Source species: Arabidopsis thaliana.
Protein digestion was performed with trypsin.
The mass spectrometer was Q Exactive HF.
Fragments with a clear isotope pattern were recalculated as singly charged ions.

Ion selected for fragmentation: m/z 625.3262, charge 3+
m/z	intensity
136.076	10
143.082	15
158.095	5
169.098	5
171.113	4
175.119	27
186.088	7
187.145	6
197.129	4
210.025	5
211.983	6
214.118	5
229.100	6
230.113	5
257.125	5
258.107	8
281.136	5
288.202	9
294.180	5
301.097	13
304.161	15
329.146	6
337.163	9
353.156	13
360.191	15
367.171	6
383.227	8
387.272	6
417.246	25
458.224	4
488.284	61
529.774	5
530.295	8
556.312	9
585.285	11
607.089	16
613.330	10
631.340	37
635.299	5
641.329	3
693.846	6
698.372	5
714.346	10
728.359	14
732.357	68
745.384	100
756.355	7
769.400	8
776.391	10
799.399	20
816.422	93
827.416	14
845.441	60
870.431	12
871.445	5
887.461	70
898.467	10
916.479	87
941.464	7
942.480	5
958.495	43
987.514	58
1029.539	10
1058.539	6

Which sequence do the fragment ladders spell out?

The precursor ion at m/z 625.3262 carries charge 3+, so its neutral mass is 1872.957 Da.

y ions in order from the C-terminus, measured from water plus a proton (19.018):
y1 175.119: +156.101 = R
y2 304.161: +129.042 = E
y3 417.246: +113.085 = L/I
y4 488.284: +71.038 = A
y5 631.340: +143.056 = E(+14.02)
y6 745.384: +114.044 = N
y7 816.422: +71.038 = A
y8 887.461: +71.039 = A
y9 958.495: +71.034 = A
y10 1029.539: +71.044 = A
Beyond the last y ion, up to the whole peptide (MH+): 844.43 = a gap of unknown composition

Series: b; read from: N-terminus; start: a proton (1.007):
b? 530.295: +529.288 = a gap of unknown composition
b? 732.357: +202.062 = a gap (could be A + M, or D + S, in either order)
b? 845.441: +113.084 = L/I
b? 916.479: +71.038 = A
b? 987.514: +71.035 = A

So far the sequence reads <gap 529.288><gap 202.062>LAAAANE[Methyl]ALER, with masses in place of the unread parts. Each L may be isoleucine.

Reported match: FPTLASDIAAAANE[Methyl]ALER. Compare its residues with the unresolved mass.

- FPTLA: calculated 529.290, observed 529.288
- SD: calculated 202.059, observed 202.062
Peptide mass: 1872.958 Da (calculated).

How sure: 90%
Fragment assignments:
745.38	y6
816.42	y7
916.48	b9
887.46	y8
732.36	b7
488.28	y4
845.44	b8
987.51	b10
958.50	y9
631.34	y5
175.12	y1
417.25	y3
799.40	y7-NH3
143.08	int(AA)
304.16	y2
728.36	y6-NH3
870.43	y8-NH3
585.29	int(PTLASD)
898.47	b9-H2O
1029.54	y10
714.35	b7-H2O
613.33	y5-H2O
530.30	b5
258.11	int(NE[Methyl])
383.23	int(PTLA)
186.09	int(AN)
941.46	y9-NH3
329.15	int(ANE[Methyl])
158.10	y1-NH3
230.11	int(NE[Methyl]-CO)
214.12	int(AAA)
257.13	int(AAN)